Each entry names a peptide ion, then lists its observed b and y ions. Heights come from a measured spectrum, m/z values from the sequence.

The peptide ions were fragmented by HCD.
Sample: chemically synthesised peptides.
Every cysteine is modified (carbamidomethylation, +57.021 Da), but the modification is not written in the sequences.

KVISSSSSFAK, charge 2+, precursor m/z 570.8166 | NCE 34
147.113 11 y1
218.150 12 y2
228.171 15 b2
341.255 9 b3
365.218 10 y3
428.287 3 b4
452.250 9 y4
539.282 8 y5
626.314 10 y6
713.346 19 y7
776.415 5 b8
800.378 64 y8
913.463 100 y9
923.483 4 b9
994.520 5 b10
1012.531 31 y10

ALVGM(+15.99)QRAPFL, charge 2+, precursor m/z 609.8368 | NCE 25
132.102 4 y1
185.128 69 b2
279.170 4 y2
284.197 23 b3
341.218 7 b4
376.223 57 y3
386.710 1 b7++
422.229 13 b8++
439.731 4 y7++
447.260 11 y4
468.242 11 y8++
470.755 15 b9++
488.254 7 b5
517.776 100 y9++
544.289 43 b10++
574.318 11 y10++
603.361 13 y5
616.312 3 b6
731.420 18 y6
772.413 13 b7
843.451 61 b8
878.455 12 y7
935.477 98 y8
1034.545 39 y9
1087.572 5 b10

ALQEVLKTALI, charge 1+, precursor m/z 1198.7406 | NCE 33
185.128 14 b2
313.187 41 b3
442.230 100 b4
541.298 77 b5
545.366 25 y5
654.382 25 b6
658.450 16 y6
883.525 44 b8
954.562 23 b9

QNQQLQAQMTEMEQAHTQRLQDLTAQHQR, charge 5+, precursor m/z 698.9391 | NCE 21
243.109 6 b2
499.226 27 b4
548.778 6 y9++
568.295 6 y4
612.310 28 b5
687.351 17 y17+++
731.031 24 y18+++
740.369 31 b6
774.045 37 y19+++
807.728 100 y20+++
811.406 14 b7
851.408 92 y21+++
894.094 30 y22+++
917.773 42 y23+++
939.464 11 b8
960.459 6 y24+++

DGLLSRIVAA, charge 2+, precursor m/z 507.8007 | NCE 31
161.092 43 y2
173.056 9 b2
260.160 3 y3
286.140 50 b3
321.682 13 b6++
365.235 3 y7++
378.224 4 b7++
399.224 4 b4
463.277 1 b9++
529.346 8 y5
616.378 75 y6
642.357 21 b6
729.462 100 y7
755.441 34 b7
842.546 3 y8
854.509 43 b8
925.547 8 b9

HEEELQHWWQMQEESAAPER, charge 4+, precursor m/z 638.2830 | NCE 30
175.119 14 y1
201.111 12 y3++
236.629 3 y4++
267.109 12 b2
304.162 2 y2
315.664 3 y6++
396.151 2 b3
401.214 58 y3
452.201 12 b7++
468.542 3 b10+++
472.251 43 y4
525.194 6 b4
543.289 34 y5
545.241 20 b8++
574.256 2 y10++
597.923 6 b13+++
630.321 68 y6
638.278 57 b5
702.310 100 b10++
759.363 33 y7
766.337 12 b6
767.830 28 b11++
831.860 25 b12++
888.406 27 y8
896.381 15 b13++
903.396 13 b7
960.902 5 b14++
1004.418 1 b15++
1016.464 5 y9
1089.475 8 b8
1275.563 6 y11
1403.613 1 b10

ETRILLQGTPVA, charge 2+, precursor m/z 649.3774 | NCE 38
189.123 15 y2
286.176 100 y3
363.729 3 b6++
387.199 13 b3
427.758 4 b7++
456.269 3 b8++
500.283 7 b4
506.793 2 b9++
613.367 24 b5
726.451 38 b6
854.509 27 b7
911.531 24 b8
1012.579 43 b9

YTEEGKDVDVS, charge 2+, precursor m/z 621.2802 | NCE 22
106.050 12 y1
205.118 14 y2
265.118 31 b2
394.161 2 b3
489.225 3 y9++
519.225 55 b9++
523.203 8 b4
568.759 45 b10++
708.320 3 b6
719.357 15 y7
823.347 4 b7
848.400 14 y8
922.415 16 b8
977.442 40 y9
1037.442 100 b9
1078.490 12 y10
1136.511 14 b10

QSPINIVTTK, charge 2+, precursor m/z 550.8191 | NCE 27
147.113 6 y1
216.098 26 b2
248.160 9 y2
349.208 22 y3
443.274 100 y8++
448.277 27 y4
486.790 4 y9++
561.361 16 y5
675.404 45 y6
788.488 10 y7
885.540 91 y8
954.525 1 b9
972.572 5 y9

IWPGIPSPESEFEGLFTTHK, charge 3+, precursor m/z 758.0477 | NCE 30
147.113 8 y1
284.172 9 y2
300.171 42 b2
454.245 3 b4
466.745 2 y8++
486.267 7 y4
633.336 16 y5
712.838 2 y12++
761.365 68 y13++
803.441 26 y7
804.881 11 y14++
853.407 100 y15++
909.949 4 y16++
932.484 13 y8
986.986 71 y18++
1079.552 14 y9
1208.595 3 y10
1295.627 12 y11
1521.722 10 y13
1705.807 8 y15